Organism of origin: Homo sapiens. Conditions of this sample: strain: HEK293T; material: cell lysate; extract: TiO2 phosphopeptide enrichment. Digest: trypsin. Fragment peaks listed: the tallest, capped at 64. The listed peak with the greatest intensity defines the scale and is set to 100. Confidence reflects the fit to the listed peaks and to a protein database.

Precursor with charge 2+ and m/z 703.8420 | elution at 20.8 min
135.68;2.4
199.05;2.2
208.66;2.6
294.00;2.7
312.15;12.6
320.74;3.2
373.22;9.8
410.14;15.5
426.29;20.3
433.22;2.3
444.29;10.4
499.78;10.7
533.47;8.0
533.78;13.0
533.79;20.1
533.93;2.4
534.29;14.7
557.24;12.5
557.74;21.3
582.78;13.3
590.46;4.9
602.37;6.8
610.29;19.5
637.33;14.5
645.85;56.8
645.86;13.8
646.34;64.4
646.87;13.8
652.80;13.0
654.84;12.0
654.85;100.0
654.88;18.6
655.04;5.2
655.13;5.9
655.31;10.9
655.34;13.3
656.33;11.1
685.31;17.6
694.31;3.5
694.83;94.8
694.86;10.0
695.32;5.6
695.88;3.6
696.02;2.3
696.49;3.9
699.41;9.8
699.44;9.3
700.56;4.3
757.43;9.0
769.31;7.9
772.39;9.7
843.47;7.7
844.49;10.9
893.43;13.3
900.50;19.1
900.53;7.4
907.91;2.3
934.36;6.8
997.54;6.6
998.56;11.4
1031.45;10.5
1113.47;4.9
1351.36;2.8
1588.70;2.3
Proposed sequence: EIS(ph)PGSGPGEIRK
Confidence: almost certain
PTMs: phosphorylation on S3; Chemical formula: C56H96N17O23P; Precursor mass error: +6.5 ppm; Intensity explained: 38%; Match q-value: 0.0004
Explained peaks:
b3-H3PO4: 312.15
b3: 410.14
y11-H3PO4(2+): 533.78
y11-H3PO4(2+)+i: 534.29
y11(2+): 582.78
y5: 602.37
b7-H3PO4: 610.29
prec-H3PO4(2+): 654.85
prec-H2O(2+): 694.83
prec-NH3(2+): 695.32
y6: 699.41
y8: 843.47
y9: 900.50
y10: 997.54